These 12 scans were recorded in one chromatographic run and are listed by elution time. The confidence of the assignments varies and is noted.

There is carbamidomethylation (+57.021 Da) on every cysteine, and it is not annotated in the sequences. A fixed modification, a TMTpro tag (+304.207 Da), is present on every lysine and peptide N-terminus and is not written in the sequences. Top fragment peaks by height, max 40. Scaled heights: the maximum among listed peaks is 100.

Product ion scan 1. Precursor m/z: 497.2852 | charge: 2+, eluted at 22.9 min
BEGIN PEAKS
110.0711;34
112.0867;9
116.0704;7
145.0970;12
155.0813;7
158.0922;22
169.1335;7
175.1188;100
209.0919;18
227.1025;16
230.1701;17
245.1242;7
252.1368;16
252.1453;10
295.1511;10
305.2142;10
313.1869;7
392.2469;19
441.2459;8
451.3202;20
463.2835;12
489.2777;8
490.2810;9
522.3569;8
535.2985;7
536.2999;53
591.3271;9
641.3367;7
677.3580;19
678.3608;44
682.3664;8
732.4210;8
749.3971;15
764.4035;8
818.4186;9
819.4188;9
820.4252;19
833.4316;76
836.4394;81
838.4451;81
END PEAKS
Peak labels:
  175.1188 y1
  392.2469 b1
  536.2999 b3
  732.4210 b5
  158.0922 y1-NH3
  245.1242 y2-NH3
  441.2459 y4-NH3
  112.0867 imm. R-NH3
  305.2142 whole tag
Proposed peptide: SSGPVSR
Certainty: 75%
Lower-ranked matches: none in contention

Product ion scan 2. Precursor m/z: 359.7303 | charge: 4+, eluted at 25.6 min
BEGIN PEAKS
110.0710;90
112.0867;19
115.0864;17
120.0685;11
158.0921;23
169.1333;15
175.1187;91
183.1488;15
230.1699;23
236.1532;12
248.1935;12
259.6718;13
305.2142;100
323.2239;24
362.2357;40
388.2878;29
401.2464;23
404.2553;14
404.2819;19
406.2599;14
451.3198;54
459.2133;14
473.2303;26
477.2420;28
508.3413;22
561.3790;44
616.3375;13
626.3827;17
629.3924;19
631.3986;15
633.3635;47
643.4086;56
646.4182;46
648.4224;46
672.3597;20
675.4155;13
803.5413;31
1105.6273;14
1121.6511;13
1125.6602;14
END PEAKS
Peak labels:
  175.1187 y1
  803.5413 y4
  362.2357 b1
  259.6718 b2 2+
  633.3635 b3
  631.3986 b6 2+
  158.0921 y1-NH3
  616.3375 b3-NH3
  112.0867 imm. R-NH3
  305.2142 whole tag
Proposed peptide: GRDPVKR
Certainty: 75%
Lower-ranked matches: none in contention

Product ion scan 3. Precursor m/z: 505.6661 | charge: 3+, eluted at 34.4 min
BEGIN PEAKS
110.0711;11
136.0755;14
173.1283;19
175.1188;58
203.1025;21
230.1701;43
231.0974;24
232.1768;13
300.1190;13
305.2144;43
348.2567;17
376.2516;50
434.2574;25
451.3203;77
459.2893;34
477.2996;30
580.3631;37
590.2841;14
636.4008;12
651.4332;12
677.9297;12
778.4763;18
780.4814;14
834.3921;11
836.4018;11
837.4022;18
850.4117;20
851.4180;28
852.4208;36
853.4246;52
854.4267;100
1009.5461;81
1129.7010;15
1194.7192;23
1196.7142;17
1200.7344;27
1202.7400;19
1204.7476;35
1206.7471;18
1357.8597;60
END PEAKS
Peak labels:
  451.3203 y1
  636.4008 y4
  778.4763 y6
  305.2144 whole tag
Proposed peptide: KAAGGAK
Certainty: 70%
Lower-ranked matches: KAAGAGK (20%)
More than one sequence is compatible with the scan.

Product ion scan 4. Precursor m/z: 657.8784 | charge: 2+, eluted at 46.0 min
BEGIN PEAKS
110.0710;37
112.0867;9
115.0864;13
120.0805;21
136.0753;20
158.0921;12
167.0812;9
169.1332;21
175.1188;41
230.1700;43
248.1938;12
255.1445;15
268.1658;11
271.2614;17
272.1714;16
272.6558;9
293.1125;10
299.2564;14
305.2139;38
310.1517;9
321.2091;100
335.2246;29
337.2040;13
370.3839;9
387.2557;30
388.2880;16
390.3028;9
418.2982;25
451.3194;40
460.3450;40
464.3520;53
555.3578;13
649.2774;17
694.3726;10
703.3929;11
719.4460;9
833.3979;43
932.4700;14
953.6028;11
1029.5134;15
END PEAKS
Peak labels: -
Proposed peptide: unassigned

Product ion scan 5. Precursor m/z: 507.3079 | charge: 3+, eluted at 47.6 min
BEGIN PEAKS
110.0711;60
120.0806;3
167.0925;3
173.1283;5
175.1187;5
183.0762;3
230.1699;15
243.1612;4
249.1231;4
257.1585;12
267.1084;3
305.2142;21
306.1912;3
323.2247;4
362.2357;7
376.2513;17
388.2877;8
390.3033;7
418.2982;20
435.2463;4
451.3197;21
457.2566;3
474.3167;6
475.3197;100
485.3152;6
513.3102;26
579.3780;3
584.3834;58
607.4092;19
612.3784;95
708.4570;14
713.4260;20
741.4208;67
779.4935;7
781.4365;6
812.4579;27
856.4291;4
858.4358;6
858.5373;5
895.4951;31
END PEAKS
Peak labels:
  451.3197 y1
  607.4092 y3
  708.4570 y4
  779.4935 y5
  418.2982 b1
  475.3197 b2
  612.3784 b3
  741.4208 b4
  812.4579 b5
  457.2566 b6 2+
  895.4951 b6-H2O
  390.3033 a1
  584.3834 a3
  713.4260 a4
  267.1084 internal HE
  110.0711 imm. H
  305.2142 whole tag
Proposed peptide: LGHEATVGK
Certainty: 99%
Lower-ranked matches: none in contention
Mass error: +0.2 ppm; Bond coverage: 7 of 8; Organism: Mus musculus

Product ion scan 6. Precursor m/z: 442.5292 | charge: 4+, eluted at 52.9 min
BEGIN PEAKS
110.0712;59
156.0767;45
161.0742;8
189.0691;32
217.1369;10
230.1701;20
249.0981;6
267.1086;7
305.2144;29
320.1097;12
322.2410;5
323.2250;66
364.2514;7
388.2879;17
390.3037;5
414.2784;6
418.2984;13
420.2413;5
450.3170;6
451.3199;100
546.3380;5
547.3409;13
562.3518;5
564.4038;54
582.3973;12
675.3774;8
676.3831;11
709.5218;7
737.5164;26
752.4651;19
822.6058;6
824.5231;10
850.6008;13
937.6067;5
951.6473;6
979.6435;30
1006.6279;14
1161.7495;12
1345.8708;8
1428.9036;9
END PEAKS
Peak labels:
  451.3199 y1
  418.2984 b1
  850.6008 b2
  979.6435 b3
  562.3518 y2-H2O
  390.3037 a1
  822.6058 a2
  951.6473 a3
  110.0712 imm. H
  305.2144 whole tag
Proposed peptide: LKEAHEK
Certainty: 70%
Lower-ranked matches: none in contention

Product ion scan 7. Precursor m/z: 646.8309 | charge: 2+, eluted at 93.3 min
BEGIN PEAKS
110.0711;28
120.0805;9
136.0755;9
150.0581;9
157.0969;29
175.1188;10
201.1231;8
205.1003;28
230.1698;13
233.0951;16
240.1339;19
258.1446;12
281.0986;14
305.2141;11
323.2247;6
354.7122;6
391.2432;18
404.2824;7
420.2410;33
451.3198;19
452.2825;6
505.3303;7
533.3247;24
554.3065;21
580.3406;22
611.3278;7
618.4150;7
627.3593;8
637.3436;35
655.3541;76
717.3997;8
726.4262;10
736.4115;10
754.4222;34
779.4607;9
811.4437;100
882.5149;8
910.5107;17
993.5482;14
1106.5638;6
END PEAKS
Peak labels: -
Proposed peptide: no reliable match

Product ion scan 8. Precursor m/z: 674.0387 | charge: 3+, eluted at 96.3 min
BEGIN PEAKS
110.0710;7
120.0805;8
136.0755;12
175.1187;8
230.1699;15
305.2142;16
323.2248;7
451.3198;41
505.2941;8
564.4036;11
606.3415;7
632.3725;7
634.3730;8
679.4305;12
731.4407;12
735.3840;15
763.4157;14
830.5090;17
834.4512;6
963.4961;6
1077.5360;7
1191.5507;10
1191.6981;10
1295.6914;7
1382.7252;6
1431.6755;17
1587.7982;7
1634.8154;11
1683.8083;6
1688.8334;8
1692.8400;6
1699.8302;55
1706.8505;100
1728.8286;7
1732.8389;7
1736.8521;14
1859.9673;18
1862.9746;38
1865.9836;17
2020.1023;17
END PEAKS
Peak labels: -
Proposed peptide: none found

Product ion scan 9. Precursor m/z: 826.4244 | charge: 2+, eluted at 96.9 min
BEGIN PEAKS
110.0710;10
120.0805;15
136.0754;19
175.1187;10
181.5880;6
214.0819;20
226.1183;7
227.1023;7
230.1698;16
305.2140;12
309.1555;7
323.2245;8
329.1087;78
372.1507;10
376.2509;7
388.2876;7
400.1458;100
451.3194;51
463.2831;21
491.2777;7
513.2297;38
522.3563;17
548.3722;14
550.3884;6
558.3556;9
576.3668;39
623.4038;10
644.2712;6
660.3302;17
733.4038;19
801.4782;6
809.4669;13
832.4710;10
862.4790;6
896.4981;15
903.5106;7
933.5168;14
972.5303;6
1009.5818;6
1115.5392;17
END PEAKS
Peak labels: -
Proposed peptide: no peptide assigned

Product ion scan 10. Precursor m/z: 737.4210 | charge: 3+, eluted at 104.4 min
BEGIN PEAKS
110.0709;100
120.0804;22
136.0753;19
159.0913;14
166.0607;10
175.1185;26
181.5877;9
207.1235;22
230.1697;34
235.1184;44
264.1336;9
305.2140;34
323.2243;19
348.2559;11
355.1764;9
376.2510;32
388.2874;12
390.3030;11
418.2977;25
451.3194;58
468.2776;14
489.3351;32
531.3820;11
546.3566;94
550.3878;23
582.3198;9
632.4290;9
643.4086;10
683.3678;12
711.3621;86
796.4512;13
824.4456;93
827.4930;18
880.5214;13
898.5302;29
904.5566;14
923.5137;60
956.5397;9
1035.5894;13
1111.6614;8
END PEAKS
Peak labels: -
Proposed peptide: unassigned
Some peaks fit a peptide that may have been co-isolated: YGGELVPHFPAWVK (3+), giving y1 451.3194, y2 550.3878, b3 582.3198, b4 711.3621, b5 824.4456, y5 904.5566, b6 923.5137

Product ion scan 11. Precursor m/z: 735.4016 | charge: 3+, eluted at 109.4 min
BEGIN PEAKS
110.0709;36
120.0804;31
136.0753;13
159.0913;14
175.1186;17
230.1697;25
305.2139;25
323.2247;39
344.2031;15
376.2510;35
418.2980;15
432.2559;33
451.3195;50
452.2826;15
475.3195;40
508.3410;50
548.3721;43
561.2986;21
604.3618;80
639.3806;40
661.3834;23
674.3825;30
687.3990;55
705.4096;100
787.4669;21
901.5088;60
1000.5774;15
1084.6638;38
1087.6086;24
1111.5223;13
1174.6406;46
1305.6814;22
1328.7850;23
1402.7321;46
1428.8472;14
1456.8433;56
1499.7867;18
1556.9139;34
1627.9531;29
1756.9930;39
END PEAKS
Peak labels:
  175.1186 y1
  432.2559 y4
  561.2986 y5
  674.3825 y6
  787.4669 y7
  901.5088 y8
  1000.5774 y9
  1087.6086 y10
  1174.6406 y11
  1305.6814 y12
  1402.7321 y13
  1499.7867 y14
  376.2510 b1
  475.3195 b2
  604.3618 b3
  705.4096 b4
  687.3990 b4-H2O
  305.2139 whole tag
Proposed peptide: AVETPPMSSVNLLEGLSR
Certainty: 99%
Lower-ranked matches: none in contention
Mass error: -0.6 ppm; Bond coverage: 15 of 17; Organism: Mus musculus

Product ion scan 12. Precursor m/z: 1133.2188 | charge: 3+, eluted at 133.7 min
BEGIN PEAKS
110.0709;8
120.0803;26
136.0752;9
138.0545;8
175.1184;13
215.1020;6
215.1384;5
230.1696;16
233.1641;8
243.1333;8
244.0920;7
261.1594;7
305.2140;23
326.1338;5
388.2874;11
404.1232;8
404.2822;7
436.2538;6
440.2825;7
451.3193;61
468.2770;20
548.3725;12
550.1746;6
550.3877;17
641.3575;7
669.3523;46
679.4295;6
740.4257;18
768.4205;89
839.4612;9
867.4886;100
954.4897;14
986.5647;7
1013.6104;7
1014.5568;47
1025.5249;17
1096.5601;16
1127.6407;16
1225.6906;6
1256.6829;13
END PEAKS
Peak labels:
  451.3193 y1
  550.3877 y2
  679.4295 y3
  839.4612 y4
  954.4897 y5
  1025.5249 y6
  1096.5601 y7
  468.2770 b1
  669.3523 b3
  768.4205 b4
  867.4886 b5
  1014.5568 b6
  1127.6407 b7
  1256.6829 b8
  440.2825 a1
  641.3575 a3
  740.4257 a4
  986.5647 a6
  215.1020 internal VD
  215.1384 internal LE-CO
  233.1641 internal FL-CO
  243.1333 internal LE
  244.0920 internal QD
  261.1594 internal FL
  404.1232 internal DCQ
  120.0803 imm. F
  136.0752 imm. Y
  305.2140 whole tag
Proposed peptide: YSNVVFLEVDVDDCQDVAADCEVK
Certainty: 99%
Lower-ranked matches: none in contention
Mass error: -0.1 ppm; Bond coverage: 14 of 23; Organism: Mus musculus

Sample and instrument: organism=Mus musculus. The sample: material: chondrocytes; extract: total protein (unenriched); fraction: 07. Proteolysis was carried out with trypsin. The instrument was Orbitrap Fusion Lumos.